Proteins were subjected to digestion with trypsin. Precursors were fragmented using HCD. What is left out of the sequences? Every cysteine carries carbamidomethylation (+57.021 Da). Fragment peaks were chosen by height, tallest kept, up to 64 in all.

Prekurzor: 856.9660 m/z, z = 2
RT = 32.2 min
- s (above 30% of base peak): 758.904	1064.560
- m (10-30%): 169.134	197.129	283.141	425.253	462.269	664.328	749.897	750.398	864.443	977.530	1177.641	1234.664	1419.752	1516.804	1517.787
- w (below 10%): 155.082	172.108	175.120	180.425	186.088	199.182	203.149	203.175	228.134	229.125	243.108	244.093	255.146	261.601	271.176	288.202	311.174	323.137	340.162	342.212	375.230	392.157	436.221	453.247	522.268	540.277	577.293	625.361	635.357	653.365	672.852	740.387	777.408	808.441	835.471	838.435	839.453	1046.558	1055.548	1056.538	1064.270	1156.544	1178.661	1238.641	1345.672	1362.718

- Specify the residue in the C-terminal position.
  Arginine (R).

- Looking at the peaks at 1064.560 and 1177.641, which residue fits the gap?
  They sit 113.081 apart, and that matches leucine or isoleucine (L/I) (residue mass 113.084).

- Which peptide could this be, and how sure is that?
  PVPGQGLSLSISDSSIR, 99%

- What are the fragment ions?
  [(175.120, "y1"), (288.202, "y2"), (375.230, "y3"), (462.269, "y4"), (577.293, "y5"), (664.328, "y6"), (777.408, "y7"), (864.443, "y8"), (977.530, "y9"), (1064.560, "y10"), (1177.641, "y11"), (1234.664, "y12"), (1362.718, "y13"), (1419.752, "y14"), (1516.804, "y15"), (758.904, "y15^2"), (808.441, "y16^2"), (197.129, "b2"), (271.176, "y2-NH3"), (1046.558, "y10-H2O"), (672.852, "y13-H2O^2"), (749.897, "y15-H2O^2"), (750.398, "y15-NH3^2"), (169.134, "a2"), (155.082, "int PG"), (186.088, "int GQ"), (243.108, "int GQG"), (283.141, "int PGQ"), (340.162, "int PGQG"), (453.247, "int PGQGL"), (540.277, "int PGQGLS")]

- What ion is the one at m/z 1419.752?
  Peak at m/z 1419.752, assigned y14: the last 14 residues (GQGLSLSISDSSIR), charge 1+.